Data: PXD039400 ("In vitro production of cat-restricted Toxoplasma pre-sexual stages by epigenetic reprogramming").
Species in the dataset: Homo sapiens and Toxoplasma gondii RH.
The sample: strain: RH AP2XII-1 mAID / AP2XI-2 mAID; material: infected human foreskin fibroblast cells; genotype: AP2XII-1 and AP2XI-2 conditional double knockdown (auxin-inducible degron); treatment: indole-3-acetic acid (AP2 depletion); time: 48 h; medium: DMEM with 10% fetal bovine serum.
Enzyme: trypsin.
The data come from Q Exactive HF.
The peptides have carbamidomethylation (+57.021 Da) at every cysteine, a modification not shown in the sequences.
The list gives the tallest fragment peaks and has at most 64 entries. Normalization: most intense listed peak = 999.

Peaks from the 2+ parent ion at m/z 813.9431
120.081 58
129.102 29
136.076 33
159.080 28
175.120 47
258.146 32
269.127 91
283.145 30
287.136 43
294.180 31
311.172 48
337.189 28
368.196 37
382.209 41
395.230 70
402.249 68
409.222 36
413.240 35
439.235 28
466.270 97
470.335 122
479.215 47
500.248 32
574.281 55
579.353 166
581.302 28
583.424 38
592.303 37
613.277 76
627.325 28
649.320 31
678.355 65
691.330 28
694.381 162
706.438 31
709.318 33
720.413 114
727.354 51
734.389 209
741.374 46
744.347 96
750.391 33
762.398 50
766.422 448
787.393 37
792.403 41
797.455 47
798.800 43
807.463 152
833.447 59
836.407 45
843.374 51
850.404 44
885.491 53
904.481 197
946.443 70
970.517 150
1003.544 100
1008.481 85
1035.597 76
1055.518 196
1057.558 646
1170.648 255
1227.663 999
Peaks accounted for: 294.180 -> y2 +FK, 395.230 -> y3 +T, 466.270 -> y4 +A, 579.353 -> y5 +L, 694.381 -> y6 +D, 807.463 -> y7 +I, 970.517 -> y8 +Y, 1057.558 -> y9 +S, 1170.648 -> y10 +I, 1227.663 -> y11 +G, 287.136 -> b4, 129.102 -> y1-H2O, 269.127 -> b4-H2O, 382.209 -> b5-H2O, 439.235 -> b6-H2O, 258.146 -> int(SIG), 413.240 -> int(IDLA), 479.215 -> int(SYID), 120.081 -> imm. F, 136.076 -> imm. Y
Call: GAASIGISYIDLATFK
Conf.: 99%
Molecular formula: C75H119N17O23; Backbone bonds with an ion: 11 of 15; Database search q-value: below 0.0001; Protein: Elongation factor P (BN1205_093130, A0A125YUB8); Position in protein: 135-150; Protein's organism: Toxoplasma gondii